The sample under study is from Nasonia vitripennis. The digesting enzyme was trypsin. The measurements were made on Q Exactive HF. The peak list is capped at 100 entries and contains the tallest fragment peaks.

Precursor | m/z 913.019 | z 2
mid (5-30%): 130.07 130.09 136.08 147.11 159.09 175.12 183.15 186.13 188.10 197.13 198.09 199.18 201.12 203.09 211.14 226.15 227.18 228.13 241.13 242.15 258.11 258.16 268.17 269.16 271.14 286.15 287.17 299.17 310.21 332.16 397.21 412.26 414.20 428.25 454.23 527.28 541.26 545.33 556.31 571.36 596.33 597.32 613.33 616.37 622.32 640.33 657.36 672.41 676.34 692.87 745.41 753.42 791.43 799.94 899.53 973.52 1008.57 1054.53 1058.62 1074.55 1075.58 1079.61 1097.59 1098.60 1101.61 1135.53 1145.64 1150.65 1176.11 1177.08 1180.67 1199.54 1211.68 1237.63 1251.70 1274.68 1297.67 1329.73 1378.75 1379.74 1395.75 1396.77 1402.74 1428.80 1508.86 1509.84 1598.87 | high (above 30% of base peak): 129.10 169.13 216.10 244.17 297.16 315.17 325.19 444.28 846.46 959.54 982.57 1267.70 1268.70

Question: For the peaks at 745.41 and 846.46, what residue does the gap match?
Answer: Delta = 101.05; match: threonine (T) (residue mass 101.05).

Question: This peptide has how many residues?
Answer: Peptide length = 17 residues.

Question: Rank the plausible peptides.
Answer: IIPVQESVITEATPSLK
Est. probability: 99%

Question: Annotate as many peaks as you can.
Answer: [(129.10, "y1-H2O"), (130.09, "y1-NH3"), (147.11, "y1"), (199.18, "a2"), (227.18, "b2"), (444.28, "y4"), (545.33, "y5"), (616.37, "y6"), (692.87, "y13-H2O 2+"), (745.41, "y7"), (791.43, "y15-NH3 2+"), (799.94, "y15 2+"), (846.46, "y8"), (959.54, "y9"), (1058.62, "y10"), (1145.64, "y11"), (1274.68, "y12"), (1402.74, "y13"), (1598.87, "y15")]
Likely also present: VAKPEAVSEQFVQAATAPVAETVPAPK/3 at m/z 912.50, with y2 244.17, y4 412.26, y10 1008.57, y11 1079.61, y12 1180.67, y13 1251.70